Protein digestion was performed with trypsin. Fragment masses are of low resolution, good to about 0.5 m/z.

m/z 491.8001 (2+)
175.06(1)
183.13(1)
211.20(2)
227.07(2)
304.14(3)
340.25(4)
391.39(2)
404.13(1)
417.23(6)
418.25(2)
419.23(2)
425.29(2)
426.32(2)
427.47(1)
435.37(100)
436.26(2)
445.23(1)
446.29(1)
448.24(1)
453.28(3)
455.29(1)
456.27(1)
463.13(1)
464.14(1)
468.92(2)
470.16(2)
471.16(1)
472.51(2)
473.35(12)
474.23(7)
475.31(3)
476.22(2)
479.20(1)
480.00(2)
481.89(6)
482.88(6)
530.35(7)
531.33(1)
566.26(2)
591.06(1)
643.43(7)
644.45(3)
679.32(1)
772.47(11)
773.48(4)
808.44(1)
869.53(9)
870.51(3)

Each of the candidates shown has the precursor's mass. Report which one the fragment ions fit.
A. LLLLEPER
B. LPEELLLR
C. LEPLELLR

Candidate A.

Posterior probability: 0.99
Fragment ions:
304.14	y2+
340.25	b3+
435.37	y7++ or b4-H2O+
453.28	b4+
530.35	y4+
531.33	y4+ isotope
643.43	y5+
644.45	y5+ isotope
869.53	y7+
870.51	y7+ isotope